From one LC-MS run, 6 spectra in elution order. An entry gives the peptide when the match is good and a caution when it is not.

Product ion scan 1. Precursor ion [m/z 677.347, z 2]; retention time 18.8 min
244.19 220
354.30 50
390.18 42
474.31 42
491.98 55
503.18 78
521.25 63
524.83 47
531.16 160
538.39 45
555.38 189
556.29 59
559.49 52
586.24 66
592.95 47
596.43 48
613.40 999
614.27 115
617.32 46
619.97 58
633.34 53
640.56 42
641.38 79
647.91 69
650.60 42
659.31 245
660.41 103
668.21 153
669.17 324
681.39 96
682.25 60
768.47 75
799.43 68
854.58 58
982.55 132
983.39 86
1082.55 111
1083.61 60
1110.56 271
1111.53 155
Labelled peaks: y2 at 244.19, y7 at 799.43, b5 at 555.38, b8 at 854.58, b9 at 982.55, b10 at 1110.56, y3-H2O at 354.30, b5-NH3 at 538.39, a6 at 641.38, y10-H2O or a10 at 1082.55, parent-H2O++ at 668.21, b5 13C at 556.29, b9 13C at 983.39, b10 13C at 1111.53
Candidates, best first:
1) RPVSN(+0.98)NQGQQPK	moderate, 70%

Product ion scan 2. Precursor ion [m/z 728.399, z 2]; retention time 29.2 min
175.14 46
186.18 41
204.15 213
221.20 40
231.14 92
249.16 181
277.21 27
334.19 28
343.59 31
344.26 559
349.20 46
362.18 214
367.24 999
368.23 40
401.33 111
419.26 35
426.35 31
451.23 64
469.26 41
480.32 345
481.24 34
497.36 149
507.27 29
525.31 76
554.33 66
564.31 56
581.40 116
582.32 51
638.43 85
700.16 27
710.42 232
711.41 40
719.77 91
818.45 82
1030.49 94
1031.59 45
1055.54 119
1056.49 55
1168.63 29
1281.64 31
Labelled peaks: y1 at 175.14, y3 at 401.33, y7 at 818.45, y9 at 1030.49, b4 at 426.35, b6 at 638.43, b10 at 1055.54, y9 13C at 1031.59, b10 13C at 1056.49
Candidates, best first:
1) VGIRPDSQSDIIR	moderate, 80%

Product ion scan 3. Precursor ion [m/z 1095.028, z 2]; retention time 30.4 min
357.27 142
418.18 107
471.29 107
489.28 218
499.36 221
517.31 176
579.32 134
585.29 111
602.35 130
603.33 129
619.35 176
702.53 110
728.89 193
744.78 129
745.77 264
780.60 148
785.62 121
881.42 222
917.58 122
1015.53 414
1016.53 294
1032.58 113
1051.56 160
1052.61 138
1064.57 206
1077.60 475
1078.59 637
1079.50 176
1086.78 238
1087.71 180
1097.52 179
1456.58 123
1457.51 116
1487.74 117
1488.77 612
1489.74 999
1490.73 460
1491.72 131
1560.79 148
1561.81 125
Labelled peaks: y3 at 357.27, y10 at 1064.57, y15 at 1488.77, y15++ at 744.78, y5-H2O at 585.29, a6 at 602.35, y16++ or b8-H2O at 780.60
Candidates, best first:
1) LVSSNEAPGGNVSGTTDMN(+0.98)PIK	very weak, 20%
2) LVSSNEAPGGN(+0.98)VSGTTDMNPIK	very weak, 10%

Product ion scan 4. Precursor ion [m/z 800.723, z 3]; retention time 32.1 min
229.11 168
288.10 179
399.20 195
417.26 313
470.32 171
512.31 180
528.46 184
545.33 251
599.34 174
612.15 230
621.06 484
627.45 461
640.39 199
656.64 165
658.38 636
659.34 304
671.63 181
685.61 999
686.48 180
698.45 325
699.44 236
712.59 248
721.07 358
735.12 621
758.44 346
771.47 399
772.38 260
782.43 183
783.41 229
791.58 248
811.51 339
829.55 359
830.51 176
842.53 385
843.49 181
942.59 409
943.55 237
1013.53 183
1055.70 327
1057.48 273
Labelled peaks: y3 at 417.26, y7 at 783.41, b4 at 399.20, b5 at 512.31, b7 at 698.45, b9 at 942.59, b10 at 1055.70, b10++ at 528.46, b20++ at 1057.48, b9 13C at 943.55
Candidates, best first:
1) LVEGLGEPFIEAM(+15.99)SQGHDGEIR	very weak, 25%

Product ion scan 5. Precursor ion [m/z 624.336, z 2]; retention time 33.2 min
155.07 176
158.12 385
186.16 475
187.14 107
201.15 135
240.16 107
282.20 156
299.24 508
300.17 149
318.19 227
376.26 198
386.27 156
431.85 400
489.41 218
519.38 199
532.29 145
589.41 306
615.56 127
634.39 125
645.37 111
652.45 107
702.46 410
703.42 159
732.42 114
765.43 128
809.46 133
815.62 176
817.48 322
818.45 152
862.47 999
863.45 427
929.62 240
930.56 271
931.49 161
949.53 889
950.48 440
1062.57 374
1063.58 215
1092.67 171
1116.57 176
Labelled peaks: y3 at 376.26, y4 at 489.41, y6 at 702.46, y7 at 815.62, y8 at 930.56, b2 at 155.07, b3 at 318.19, parent-H2O++ at 615.56, y6 13C at 703.42, y8 13C at 931.49
Candidates, best first:
1) GPYN(+0.98)LNVLTQK	weak, 60%
2) GPYNLN(+0.98)VLTQK	very weak, 5%

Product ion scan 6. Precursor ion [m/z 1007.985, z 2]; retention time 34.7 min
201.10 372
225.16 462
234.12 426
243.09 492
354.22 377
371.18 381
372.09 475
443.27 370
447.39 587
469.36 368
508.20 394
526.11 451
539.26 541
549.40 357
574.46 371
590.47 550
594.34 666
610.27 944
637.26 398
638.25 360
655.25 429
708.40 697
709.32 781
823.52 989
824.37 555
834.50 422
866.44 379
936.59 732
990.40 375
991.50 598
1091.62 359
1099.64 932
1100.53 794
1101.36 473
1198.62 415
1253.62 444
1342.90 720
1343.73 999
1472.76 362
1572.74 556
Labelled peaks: y2 at 234.12, y4 at 447.39, y5 at 594.34, y6 at 709.32, y7 at 823.52, y8 at 936.59, y9 at 1099.64, y10 at 1198.62, y12 at 1342.90, y14 at 1572.74, b2 at 243.09, b3 at 372.09, b4 at 443.27, b2-H2O at 225.16, b3-H2O at 354.22, b6-H2O at 655.25, y7 13C at 824.37, y9 13C at 1100.53
Candidates, best first:
1) EIEATEGSVYINN(+0.98)FNVSK	strong, 85%
2) EIEATEGSVYIN(+0.98)NFNVSK	very weak, 10%
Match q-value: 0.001

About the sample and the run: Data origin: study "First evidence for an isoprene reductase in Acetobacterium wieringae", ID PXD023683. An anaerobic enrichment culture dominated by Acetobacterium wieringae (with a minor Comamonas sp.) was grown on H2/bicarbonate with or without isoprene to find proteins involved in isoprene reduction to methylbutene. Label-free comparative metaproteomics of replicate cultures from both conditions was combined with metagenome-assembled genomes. Sample conditions: organism: enrichment culture (Acetobacterium wieringae and Comamonas sp.); material: cells; medium: H2/bicarbonate minimal medium; treatment: no isoprene; time: 10 days. Protein digestion was performed with trypsin. Recorded with HCD fragmentation (instrument: Orbitrap Fusion Lumos). Fragment m/z values are accurate only to about 0.5.